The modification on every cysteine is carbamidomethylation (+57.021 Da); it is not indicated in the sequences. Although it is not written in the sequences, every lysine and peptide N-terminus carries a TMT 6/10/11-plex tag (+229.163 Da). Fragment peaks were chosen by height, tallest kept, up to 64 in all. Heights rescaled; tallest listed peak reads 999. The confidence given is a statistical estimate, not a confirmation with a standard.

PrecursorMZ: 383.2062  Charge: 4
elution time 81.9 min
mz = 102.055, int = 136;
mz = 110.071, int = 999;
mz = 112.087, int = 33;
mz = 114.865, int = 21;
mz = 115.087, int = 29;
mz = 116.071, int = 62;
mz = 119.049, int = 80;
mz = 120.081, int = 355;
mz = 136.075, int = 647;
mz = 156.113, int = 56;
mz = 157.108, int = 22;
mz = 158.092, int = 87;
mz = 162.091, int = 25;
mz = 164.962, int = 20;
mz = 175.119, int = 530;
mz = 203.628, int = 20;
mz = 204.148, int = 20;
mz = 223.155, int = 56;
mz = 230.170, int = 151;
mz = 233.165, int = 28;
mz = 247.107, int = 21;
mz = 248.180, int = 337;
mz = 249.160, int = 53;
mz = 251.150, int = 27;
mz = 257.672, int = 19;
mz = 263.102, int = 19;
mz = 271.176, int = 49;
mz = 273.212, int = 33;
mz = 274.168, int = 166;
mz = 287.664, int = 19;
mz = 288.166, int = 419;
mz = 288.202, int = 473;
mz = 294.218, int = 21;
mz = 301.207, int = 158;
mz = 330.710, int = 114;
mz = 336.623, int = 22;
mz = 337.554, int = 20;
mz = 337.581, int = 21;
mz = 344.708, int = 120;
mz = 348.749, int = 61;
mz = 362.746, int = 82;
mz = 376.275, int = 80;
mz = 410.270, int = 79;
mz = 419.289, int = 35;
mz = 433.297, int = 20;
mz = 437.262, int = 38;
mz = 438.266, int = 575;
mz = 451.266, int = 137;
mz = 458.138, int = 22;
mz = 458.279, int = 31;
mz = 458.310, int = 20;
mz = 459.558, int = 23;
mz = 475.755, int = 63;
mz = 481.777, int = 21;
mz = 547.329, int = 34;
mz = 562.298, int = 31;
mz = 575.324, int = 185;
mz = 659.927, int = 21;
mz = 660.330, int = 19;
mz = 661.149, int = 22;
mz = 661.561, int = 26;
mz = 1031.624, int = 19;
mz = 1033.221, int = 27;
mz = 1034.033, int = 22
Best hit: AHHIFDEYIR - very strong, 99%
Formula: C68[13C]4H105N18[15N]O18 | Calculated mass: 1528.7990 Da | Explained intensity: 75% | Protein's organism: Mus musculus | Measured neutral mass: 1528.796 Da | Order not fixed by the main ion series: F5-D6
What each peak is: y1 at 175.12, y2 at 288.20, y3 at 451.27, b1 at 301.21, b2 at 438.27, b3 at 575.32, b3(2+) at 288.17, b4(2+) at 344.71, b6(2+) at 475.76, y1-H2O at 157.11, y1-NH3 at 158.09, y2-NH3 at 271.18, y4-H2O at 562.30, a1 at 273.21, a2 at 410.27, a3 at 547.33, internal HI-CO at 223.16, internal HI at 251.15, internal FD at 263.10, E immonium at 102.06, H immonium at 110.07, R-NH3 immonium at 112.09, F immonium at 120.08, Y immonium at 136.08, cleaved tag at 230.17

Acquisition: Derived from Mus musculus. Experimental condition: material: primary lung fibroblasts; tmt channels: control, hypoosmotic, hyperosmotic, low temperature, high temperature (duplicates) mixed in one run. Cleaved with trypsin. For these measurements the instrument was Q Exactive and fragmentation was done by HCD.